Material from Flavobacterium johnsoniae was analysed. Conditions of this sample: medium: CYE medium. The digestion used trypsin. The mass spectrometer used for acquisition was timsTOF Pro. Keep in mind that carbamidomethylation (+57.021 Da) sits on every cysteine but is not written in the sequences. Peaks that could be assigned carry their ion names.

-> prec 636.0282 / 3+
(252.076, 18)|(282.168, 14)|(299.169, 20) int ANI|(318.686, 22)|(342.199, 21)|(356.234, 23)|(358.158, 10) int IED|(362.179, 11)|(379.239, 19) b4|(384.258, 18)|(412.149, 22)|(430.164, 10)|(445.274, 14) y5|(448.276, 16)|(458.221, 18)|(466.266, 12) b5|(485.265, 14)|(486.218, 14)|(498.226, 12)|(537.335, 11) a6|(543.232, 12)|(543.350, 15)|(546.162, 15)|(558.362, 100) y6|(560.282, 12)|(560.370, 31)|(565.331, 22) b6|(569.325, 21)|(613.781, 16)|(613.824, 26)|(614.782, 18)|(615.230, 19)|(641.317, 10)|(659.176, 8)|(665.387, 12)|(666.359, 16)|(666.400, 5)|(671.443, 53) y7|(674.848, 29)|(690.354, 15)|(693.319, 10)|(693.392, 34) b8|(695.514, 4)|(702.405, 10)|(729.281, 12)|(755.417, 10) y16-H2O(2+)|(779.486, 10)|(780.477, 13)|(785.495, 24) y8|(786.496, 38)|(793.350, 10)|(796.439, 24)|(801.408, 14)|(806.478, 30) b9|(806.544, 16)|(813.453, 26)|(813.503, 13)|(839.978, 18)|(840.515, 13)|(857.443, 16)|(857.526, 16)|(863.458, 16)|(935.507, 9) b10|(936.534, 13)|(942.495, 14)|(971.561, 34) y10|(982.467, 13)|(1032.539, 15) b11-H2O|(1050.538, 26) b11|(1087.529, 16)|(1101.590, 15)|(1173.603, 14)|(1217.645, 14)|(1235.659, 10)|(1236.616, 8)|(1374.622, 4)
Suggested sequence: LPAPSVAGIEDANIIAGVAK (firm)
Calculated monoisotopic mass: 1905.0571 Da | Precursor mass error: +3.0 ppm | Matched intensity: 33% | Bonds covered: 11 of 19 | From protein: non-specific protein-tyrosine kinase (wzc, A5FN22) | Residues: 365-384 | Taxon: Flavobacterium johnsoniae | Observed mass: 1905.063 Da | Stretches of unproven order: L1-P4, A7-G8, A16-K20